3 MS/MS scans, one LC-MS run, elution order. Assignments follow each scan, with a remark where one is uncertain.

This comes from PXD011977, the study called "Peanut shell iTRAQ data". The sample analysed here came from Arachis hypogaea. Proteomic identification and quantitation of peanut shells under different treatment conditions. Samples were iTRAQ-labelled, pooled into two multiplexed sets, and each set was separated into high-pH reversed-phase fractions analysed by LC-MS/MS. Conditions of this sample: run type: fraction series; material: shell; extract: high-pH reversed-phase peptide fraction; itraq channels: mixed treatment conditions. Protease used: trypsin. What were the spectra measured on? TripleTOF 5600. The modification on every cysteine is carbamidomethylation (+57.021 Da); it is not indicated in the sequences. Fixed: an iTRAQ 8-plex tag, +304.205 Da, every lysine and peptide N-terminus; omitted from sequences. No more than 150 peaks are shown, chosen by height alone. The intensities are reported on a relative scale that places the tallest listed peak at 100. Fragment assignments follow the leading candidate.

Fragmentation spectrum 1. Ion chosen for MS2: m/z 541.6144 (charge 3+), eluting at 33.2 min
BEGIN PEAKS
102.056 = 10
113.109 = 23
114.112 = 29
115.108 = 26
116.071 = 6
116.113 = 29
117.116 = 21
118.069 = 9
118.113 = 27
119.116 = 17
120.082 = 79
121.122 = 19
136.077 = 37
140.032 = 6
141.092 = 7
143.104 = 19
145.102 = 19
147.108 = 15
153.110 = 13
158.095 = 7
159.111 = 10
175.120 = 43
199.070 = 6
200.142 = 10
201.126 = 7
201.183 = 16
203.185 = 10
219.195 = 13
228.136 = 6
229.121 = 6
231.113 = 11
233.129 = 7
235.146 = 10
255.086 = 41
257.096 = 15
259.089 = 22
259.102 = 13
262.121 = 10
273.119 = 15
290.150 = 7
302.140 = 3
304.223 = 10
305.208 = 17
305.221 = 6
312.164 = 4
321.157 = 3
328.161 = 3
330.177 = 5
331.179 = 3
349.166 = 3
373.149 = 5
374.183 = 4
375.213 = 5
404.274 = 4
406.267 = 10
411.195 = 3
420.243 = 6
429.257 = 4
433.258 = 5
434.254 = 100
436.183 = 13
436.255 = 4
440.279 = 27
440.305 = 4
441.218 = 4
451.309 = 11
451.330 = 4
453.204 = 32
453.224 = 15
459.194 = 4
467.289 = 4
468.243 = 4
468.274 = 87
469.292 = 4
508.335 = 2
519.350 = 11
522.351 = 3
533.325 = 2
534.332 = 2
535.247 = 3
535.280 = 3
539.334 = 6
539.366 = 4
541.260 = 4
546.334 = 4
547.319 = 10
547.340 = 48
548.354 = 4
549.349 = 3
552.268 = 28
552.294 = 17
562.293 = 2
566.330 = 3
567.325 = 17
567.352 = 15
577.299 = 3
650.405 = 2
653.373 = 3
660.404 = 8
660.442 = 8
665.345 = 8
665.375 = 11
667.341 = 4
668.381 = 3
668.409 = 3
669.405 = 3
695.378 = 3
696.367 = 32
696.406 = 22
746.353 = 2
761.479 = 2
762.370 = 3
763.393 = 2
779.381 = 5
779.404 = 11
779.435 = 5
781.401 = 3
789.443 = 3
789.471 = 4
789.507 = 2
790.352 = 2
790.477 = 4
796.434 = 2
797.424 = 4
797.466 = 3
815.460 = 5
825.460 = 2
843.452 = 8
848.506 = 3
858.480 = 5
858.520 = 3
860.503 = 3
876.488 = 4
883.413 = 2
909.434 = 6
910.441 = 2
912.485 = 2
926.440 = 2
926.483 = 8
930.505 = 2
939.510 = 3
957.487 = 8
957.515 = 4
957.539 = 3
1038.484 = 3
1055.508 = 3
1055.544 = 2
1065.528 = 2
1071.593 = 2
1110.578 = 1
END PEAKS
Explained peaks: 175.120 y1 | 290.150 y2 | 453.204 y3 | 552.268 y4 | 779.404 y6 | 926.483 y7 | 1055.508 y8 | 468.274 b1 | 567.352 b2 | 843.452 b4 | 957.487 b5 | 158.095 y1-17 | 273.119 y2-17 | 436.183 y3-17 | 535.247 y4-17 | 762.370 y6-17 | 909.434 y7-17 | 1038.484 y8-17 | 440.279 a1 | 668.381 a3 | 815.460 a4 | 535.280 precursor-18(3+) | 136.077 imm(Y) | 113.109 reporter ion | 114.112 reporter ion | 115.108 reporter ion | 116.113 reporter ion | 117.116 reporter ion | 118.113 reporter ion | 119.116 reporter ion | 121.122 reporter ion | 910.441 y7-17 M+1
Rank 1: YVEFNLVYDR at M+1
Assignment confidence: 0.99
Other candidates: none
Modifications: only the fixed ones
Intensity explained: 36%
Bonds covered: 9 of 9
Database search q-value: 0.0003
Source protein: coproporphyrinogen oxidase (Ahy_B07g088937, A0A444YFW7)
Protein positions: 333-342
Residues whose order the peaks leave open: none

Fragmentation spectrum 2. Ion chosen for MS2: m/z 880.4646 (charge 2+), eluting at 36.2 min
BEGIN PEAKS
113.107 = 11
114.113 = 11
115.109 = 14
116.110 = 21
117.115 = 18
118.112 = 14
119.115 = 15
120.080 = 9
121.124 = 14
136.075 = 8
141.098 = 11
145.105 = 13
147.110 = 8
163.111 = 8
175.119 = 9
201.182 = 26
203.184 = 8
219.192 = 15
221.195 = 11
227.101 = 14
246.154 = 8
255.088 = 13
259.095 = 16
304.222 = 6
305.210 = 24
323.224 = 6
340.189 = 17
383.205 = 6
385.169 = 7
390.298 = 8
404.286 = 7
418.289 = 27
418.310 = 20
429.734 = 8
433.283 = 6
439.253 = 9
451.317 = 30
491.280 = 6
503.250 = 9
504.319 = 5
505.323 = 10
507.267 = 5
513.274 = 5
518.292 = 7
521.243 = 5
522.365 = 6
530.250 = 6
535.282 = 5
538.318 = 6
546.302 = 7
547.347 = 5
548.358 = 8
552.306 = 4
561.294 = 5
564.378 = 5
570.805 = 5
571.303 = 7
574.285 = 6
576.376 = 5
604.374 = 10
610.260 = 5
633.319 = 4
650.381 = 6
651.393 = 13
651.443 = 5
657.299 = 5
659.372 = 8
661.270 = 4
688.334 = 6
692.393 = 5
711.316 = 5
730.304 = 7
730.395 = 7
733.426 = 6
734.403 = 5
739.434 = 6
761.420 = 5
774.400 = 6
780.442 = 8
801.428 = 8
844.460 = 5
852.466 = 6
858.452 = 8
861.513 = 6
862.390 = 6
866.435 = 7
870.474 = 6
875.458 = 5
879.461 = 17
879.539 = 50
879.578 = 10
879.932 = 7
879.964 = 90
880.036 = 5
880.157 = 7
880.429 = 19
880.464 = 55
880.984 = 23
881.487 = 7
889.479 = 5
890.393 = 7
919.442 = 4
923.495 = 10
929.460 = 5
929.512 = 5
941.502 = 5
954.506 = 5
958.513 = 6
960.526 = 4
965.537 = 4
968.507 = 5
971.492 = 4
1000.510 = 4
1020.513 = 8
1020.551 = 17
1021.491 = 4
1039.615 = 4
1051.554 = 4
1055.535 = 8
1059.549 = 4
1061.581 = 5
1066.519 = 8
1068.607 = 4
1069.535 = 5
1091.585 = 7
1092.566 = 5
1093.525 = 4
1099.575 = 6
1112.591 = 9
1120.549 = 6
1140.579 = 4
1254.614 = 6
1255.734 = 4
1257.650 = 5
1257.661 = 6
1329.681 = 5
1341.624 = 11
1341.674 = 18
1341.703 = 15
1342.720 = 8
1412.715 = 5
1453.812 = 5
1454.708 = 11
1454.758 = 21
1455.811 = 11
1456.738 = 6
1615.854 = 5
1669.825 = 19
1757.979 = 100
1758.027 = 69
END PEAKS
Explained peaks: 175.119 y1 | 518.292 y4 | 923.495 y7 | 1020.551 y8 | 1091.585 y9 | 1254.614 y10 | 1341.674 y11 | 418.289 b1 | 505.323 b2 | 739.434 b4 | 650.381 b3-18 | 390.298 a1 | 136.075 imm(Y) | 113.107 reporter ion | 114.113 reporter ion | 115.109 reporter ion | 116.110 reporter ion | 117.115 reporter ion | 118.112 reporter ion | 119.115 reporter ion
Rank 1: ISYAPYLEETLR at M+1
Assignment confidence: 0.70
Other candidates: none

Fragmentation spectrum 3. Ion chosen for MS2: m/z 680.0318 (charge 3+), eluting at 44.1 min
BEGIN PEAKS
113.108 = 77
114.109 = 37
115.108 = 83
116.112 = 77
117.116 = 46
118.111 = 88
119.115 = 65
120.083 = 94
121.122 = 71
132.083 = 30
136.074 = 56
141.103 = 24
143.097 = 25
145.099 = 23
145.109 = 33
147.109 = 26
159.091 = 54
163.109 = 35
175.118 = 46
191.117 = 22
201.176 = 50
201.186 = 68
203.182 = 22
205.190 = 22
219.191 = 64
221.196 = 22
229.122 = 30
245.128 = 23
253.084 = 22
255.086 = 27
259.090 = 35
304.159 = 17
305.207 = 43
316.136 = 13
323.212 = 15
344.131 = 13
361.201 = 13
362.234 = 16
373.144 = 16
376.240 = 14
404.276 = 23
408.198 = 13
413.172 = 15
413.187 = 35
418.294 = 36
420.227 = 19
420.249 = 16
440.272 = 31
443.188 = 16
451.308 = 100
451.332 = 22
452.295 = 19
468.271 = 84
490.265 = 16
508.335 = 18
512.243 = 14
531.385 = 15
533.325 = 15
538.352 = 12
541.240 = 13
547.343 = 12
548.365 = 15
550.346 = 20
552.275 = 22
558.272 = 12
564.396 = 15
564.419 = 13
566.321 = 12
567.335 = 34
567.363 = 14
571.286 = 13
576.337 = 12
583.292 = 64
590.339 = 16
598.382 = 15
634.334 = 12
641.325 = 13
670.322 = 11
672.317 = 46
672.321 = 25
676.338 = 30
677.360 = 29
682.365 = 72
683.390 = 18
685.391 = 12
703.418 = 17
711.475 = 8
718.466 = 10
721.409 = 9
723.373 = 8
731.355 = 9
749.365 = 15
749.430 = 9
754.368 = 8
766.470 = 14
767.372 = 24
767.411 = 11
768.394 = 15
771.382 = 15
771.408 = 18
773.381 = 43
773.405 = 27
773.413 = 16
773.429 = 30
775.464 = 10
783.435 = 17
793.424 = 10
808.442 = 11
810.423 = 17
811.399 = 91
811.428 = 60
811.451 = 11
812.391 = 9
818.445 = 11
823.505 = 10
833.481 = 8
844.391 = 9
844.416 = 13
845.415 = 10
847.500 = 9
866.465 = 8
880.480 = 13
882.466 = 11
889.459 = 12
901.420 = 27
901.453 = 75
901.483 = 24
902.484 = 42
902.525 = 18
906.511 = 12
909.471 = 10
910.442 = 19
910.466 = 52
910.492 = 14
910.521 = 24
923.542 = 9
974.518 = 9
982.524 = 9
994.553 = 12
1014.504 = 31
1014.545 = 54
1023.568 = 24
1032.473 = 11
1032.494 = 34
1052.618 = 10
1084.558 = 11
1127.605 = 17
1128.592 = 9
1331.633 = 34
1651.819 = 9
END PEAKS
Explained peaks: 175.118 y1 | 490.265 y4 | 676.338 y5 | 773.405 y6 | 844.416 y7 | 901.453 y8 | 1014.545 y9 | 1127.605 y10 | 468.271 b1 | 567.335 b2 | 682.365 b3 | 811.428 b4 | 910.492 b5 | 1023.568 b6 | 245.128 y2-17 | 440.272 a1 | 136.074 imm(Y) | 159.091 imm(W) | 113.108 reporter ion | 114.109 reporter ion | 115.108 reporter ion | 116.112 reporter ion | 117.116 reporter ion | 118.111 reporter ion | 119.115 reporter ion | 121.122 reporter ion | 845.415 y7 M+1
Rank 1: YVDEVIIGAPWEVSR at M+1
Assignment confidence: 0.99
Other candidates: none
Modifications: only the fixed ones
Intensity explained: 33%
Bonds covered: 12 of 14
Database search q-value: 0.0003
Source protein: Ethanolamine-phosphate cytidylyltransferase (PECT, A0A0R4VP56)
Protein positions: 320-334
Residues whose order the peaks leave open: E12-S14